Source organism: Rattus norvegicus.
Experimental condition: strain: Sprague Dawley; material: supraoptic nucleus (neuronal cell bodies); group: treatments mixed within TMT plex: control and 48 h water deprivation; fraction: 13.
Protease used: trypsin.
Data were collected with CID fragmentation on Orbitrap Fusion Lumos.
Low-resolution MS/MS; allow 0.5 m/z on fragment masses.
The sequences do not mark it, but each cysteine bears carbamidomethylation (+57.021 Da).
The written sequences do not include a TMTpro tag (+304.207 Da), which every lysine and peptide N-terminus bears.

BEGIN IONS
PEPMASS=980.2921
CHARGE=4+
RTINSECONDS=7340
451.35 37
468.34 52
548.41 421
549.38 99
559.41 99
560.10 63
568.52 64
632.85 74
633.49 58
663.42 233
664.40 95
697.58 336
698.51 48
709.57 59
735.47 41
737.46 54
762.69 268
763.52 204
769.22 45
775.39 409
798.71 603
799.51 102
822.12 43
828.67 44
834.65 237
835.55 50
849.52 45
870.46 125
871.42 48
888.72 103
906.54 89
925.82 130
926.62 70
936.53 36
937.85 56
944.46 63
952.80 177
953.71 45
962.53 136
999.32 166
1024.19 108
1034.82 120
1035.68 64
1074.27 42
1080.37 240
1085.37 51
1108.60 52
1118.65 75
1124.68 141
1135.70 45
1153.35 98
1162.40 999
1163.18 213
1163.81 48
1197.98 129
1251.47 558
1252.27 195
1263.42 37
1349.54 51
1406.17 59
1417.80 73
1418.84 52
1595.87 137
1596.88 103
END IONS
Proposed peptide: YPVAVSTLEEMAPGTAFKPVIGDSSVDPK - almost certain
Formula: C159[13C]21H288N34[15N]6O53S; Monoisotopic mass: 3917.1318 Da; Mass error: +1.9 ppm; Share of listed intensity explained: 64%; Cleavages seen: 18 of 28; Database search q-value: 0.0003; From protein: 2-oxoadipate dehydrogenase complex component E1 (Dhtkd1, Q4KLP0); Location: 772-800; Measured neutral mass: 3917.139 Da
Peaks accounted for:
451.35 y1
468.34 b1
548.41 y2
549.38 y2+i
663.42 y3
697.58 b10²⁺
709.57 y11²⁺
735.47 b4
775.39 y17³⁺
798.71 b12²⁺ or y18³⁺
834.65 b5
835.55 b5+i
849.52 y5
925.82 y12²⁺ or b15²⁺
936.53 y6
952.80 b16-H2O²⁺
999.32 y13²⁺
1034.82 y14²⁺
1085.37 y15²⁺
1108.60 y8
1135.70 b8
1153.35 y17-H2O²⁺
1162.40 y17²⁺
1197.98 y18²⁺
1251.47 b18²⁺
1263.42 y19²⁺
1349.54 b20²⁺
1417.80 y11
1418.84 y11+i
1595.87 b12
1596.88 b12+i